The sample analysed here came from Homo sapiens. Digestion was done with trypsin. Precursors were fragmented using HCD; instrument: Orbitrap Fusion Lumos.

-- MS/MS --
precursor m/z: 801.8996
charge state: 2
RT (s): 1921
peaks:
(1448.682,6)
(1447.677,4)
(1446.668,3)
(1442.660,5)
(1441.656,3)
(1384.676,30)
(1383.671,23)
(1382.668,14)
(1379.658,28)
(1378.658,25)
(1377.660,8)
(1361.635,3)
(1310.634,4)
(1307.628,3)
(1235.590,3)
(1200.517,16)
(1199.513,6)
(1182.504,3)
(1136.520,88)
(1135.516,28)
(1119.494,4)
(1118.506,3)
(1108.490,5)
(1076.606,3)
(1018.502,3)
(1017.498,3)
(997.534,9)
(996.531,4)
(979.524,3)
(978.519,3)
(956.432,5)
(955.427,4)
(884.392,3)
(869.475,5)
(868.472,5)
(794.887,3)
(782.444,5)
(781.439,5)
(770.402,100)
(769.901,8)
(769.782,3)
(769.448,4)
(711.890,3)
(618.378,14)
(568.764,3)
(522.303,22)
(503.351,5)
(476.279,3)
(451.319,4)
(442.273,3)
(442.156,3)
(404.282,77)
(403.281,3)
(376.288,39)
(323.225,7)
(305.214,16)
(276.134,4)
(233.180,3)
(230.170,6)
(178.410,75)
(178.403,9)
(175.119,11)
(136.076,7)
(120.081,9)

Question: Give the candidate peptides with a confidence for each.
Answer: (+304.21)-VPM(+15.99)ASC(+57.02)DFSIR 99%

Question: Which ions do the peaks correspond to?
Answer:
m/z 175.119: y1 +R
m/z 522.303: y4 +FSI
m/z 884.392: y7 +SC(+57.02)D
m/z 955.427: y8 +A
m/z 1199.513: y10 +PM(+15.99)
m/z 404.282: b1 +(+304.21)-V
m/z 1135.516: y10-CH4SO
m/z 1017.498: b7-CH4SO
m/z 376.288: a1
m/z 769.901: p-CH4SO(2+)
m/z 120.081: immonium F
m/z 305.214: whole tag
m/z 1018.502: b7-CH4SO+i

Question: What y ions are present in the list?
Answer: y1, y4, y7, y8 and y10.

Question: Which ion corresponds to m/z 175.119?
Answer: m/z 175.119 is labelled y1, which refers to the last residue (R), charge 1+.

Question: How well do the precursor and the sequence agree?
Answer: Against the calculated m/z of 801.9006, the error is -1.2 ppm.